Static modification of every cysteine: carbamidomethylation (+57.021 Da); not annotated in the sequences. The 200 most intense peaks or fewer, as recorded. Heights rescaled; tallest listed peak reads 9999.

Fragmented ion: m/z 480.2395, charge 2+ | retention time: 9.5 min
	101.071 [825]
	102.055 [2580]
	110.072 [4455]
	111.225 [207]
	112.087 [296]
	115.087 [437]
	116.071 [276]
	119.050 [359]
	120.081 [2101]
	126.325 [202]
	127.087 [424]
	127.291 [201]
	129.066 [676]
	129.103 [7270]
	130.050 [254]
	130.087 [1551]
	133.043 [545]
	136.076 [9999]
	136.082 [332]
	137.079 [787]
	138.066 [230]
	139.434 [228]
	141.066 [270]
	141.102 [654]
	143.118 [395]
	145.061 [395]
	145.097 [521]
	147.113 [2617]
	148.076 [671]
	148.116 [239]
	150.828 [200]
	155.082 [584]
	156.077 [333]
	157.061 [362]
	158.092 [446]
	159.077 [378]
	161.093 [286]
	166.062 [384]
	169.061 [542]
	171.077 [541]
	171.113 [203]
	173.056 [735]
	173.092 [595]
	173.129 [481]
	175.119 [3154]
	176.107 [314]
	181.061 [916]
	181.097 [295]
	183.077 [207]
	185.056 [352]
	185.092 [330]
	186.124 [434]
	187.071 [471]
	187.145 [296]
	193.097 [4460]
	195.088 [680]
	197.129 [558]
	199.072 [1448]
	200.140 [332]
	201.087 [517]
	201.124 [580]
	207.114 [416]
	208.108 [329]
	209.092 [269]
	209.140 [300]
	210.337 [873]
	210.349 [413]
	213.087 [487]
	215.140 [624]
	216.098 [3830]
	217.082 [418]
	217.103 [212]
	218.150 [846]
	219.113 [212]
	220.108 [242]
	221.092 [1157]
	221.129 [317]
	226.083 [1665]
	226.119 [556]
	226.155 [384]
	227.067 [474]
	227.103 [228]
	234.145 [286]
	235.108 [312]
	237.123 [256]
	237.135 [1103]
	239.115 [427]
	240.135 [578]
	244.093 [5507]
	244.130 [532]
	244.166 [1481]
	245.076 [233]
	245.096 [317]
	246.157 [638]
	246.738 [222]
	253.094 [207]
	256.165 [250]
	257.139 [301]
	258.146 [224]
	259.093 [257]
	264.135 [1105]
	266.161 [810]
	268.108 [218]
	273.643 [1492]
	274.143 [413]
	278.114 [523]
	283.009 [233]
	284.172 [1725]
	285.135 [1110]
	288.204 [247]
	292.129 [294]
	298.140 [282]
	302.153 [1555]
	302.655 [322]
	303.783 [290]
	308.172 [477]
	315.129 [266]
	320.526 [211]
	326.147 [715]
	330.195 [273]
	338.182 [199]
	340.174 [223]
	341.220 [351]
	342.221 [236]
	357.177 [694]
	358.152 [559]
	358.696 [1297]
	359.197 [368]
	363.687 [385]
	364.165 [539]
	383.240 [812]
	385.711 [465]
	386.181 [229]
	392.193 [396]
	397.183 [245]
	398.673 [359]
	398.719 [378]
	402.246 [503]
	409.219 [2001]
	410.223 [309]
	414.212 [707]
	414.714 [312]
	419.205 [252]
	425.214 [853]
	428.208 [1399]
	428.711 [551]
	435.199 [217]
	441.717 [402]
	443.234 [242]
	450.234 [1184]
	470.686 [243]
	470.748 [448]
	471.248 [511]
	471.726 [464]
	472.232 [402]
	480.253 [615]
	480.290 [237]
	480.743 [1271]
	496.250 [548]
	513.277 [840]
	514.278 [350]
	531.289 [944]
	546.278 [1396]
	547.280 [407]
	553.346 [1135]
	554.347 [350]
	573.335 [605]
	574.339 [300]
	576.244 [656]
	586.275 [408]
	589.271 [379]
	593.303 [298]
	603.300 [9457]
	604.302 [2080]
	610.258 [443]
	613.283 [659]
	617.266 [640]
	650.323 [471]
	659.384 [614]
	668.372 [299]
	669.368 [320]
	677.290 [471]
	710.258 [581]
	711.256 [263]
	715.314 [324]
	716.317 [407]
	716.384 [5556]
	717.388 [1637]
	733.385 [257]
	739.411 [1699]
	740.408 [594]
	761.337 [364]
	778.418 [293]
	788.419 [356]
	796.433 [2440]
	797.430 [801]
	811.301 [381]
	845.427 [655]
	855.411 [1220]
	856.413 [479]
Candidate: NEIGHYAR
Confidence in the match: 0.99
Modified residues: none
Calculated monoisotopic mass: 958.4621 Da
Precursor error: +2.5 ppm
Share of listed intensity explained: 42%
Bonds covered: 7 of 7
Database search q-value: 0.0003
Source protein: Cellular nucleic acid-binding protein-like (LOC116305876, A0A6P8IX35)
Location: 187-194
Neutral mass: 958.464 Da
Peptide ends: one end was not made by the enzyme
Order not fixed by the main ion series: none
Assigned peaks:
- 102.055: imm E
- 110.072: imm H
- 112.087: imm R-NH3
- 136.076: imm Y
- 137.079: imm Y isotope
- 143.118: internal IG-CO
- 158.092: y1-NH3+
- 171.113: internal IG
- 175.119: y1+
- 195.088: internal GH
- 207.114: internal YA-CO
- 216.098: a2+
- 217.103: a2+ isotope
- 226.083: b2-H2O+
- 227.067: b2-NH3+
- 235.108: internal YA
- 244.093: b2+
- 246.157: y2+
- 273.643: y4++
- 274.143: y4++ isotope
- 302.153: y5++
- 302.655: y5++ isotope
- 308.172: internal IGH
- 357.177: b3+
- 358.152: internal GHY
- 358.696: y6++
- 359.197: y6++ isotope
- 392.193: y3-NH3+
- 409.219: y3+
- 410.223: y3+ isotope
- 414.212: y7-H2O++
- 414.714: y7-H2O++ isotope
- 471.726: precursor-NH3++
- 472.232: precursor-NH3++ isotope
- 546.278: y4+
- 547.280: y4+ isotope
- 586.275: y5-NH3+
- 603.300: y5+
- 604.302: y5+ isotope
- 716.384: y6+
- 717.388: y6+ isotope
- 845.427: y7+

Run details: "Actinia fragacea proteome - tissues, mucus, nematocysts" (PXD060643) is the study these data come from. The sample was prepared from Actinia fragacea. Recorded for this sample: extract: SDT buffer protein extract, trypsin digest. Digested with trypsin. Peptides were fragmented with HCD and the spectra were recorded on Q Exactive HF.